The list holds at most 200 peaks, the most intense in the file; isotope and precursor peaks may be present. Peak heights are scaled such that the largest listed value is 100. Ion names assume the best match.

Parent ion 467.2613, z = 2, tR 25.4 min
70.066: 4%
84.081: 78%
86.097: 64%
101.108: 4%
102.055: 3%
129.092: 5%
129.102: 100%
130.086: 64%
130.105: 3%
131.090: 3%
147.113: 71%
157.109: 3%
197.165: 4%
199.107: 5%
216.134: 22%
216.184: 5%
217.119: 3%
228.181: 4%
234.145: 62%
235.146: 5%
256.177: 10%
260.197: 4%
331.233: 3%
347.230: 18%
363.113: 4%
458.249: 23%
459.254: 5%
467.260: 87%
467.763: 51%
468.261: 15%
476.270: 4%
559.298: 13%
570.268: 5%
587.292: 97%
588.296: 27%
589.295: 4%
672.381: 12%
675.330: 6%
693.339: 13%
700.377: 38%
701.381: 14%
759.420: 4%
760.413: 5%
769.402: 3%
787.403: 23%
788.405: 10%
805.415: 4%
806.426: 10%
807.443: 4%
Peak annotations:
y1: 147.113
y2: 234.145
y3: 347.230
y4: 476.270
b2: 256.177
b3: 458.249
b4: 587.292
b5: 700.377
b6: 787.403
y1-H2O: 129.102
y1-NH3: 130.086
y2-H2O: 216.134
y2-NH3: 217.119
b4-NH3: 570.268
b6-H2O: 769.402
a2: 228.181
a4: 559.298
a5: 672.381
parent²⁺: 467.260
imm K-NH3: 84.081
imm L/I: 86.097
imm K: 101.108
imm E: 102.055
y1-H2O+i: 130.105
y1-NH3+i: 131.090
y2+i: 235.146
b3+i: 459.254
parent²⁺+i: 467.763
parent²⁺+2i: 468.261
b4+i: 588.296
b4+2i: 589.295
b5+i: 701.381
b6+i: 788.405
Leading candidate: RVW(+15.99)ELSK
Conf.: 90%
PTMs: oxidation on W3
Error: +0.1 ppm
Matched intensity: 92%
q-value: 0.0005

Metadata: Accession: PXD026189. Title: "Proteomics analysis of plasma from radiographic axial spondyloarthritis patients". Biological source: Homo sapiens. Sample conditions: material: depleted plasma; treatment: adalimumab; clinical group: axial spondyloarthritis, responder. The sample was digested using trypsin. These spectra were measured on Q Exactive HF.